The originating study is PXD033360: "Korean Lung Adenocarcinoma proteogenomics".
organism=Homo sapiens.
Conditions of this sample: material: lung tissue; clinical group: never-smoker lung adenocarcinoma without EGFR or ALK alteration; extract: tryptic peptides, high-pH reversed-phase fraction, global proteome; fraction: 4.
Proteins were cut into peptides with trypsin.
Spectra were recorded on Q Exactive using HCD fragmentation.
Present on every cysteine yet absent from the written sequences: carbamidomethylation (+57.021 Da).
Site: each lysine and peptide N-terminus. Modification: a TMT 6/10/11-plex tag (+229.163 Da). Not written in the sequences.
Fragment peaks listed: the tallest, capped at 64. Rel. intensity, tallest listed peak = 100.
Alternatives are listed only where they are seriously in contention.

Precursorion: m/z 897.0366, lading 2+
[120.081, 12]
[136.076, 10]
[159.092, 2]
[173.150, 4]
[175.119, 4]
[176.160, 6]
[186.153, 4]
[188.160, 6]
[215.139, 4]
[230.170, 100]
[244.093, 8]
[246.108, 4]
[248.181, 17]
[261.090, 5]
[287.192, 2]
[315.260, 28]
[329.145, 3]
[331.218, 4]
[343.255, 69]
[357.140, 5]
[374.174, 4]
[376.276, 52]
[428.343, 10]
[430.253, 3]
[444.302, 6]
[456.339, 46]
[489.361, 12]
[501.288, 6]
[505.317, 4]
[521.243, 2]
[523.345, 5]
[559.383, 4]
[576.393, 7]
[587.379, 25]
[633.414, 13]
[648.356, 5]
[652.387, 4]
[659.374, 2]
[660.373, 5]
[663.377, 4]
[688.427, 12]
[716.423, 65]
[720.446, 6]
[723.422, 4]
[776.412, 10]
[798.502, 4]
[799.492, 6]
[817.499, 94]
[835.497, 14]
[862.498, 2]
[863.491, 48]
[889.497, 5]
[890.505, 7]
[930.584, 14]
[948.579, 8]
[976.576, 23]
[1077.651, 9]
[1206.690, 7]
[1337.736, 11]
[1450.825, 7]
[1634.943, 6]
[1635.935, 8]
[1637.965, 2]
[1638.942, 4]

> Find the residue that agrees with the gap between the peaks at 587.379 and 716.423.
The peaks are 129.044 apart, matching glutamate (E) with residue mass 129.043.

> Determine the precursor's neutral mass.
It is 1792.059 Da, since (m/z − 1.00728) × 2 gives that value.

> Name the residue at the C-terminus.
Lysine [K].

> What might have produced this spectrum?
  LIMEFLPSGSLK (very high, 99%)

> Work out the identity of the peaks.
230.17 = cleaved tag | 817.50 = y6 | 343.26 = b1 | 716.42 = b4 | 376.28 = y1 | 863.49 = b5 | 456.34 = b2 | 315.26 = a1 | 587.38 = b3 | 976.58 = b6 | 930.58 = y7 | 835.50 = a5 | 633.41 = y4 | 688.43 = a4 | 489.36 = y2 | 120.08 = imm. F | 1337.74 = y10 | 428.34 = a2 | 1077.65 = y8 | 948.58 = a6 | 576.39 = y3 | 1206.69 = y9 | 1450.83 = y11 | 720.45 = y5 | 799.49 = y6-H2O | 261.09 = internal-ME | 374.17 = internal-IME | 559.38 = a3 | 329.15 = internal-PSGS | 521.24 = internal-IMEF

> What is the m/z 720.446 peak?
It is y5 at m/z 720.446: the last 5 residues (SGSLK), charge 1+.

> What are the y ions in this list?
y1, y2, y3, y4, y5, y6, y7, y8, y9, y10 and y11.

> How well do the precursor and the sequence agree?
The theoretical m/z is 897.0360, which gives an error of +0.7 ppm.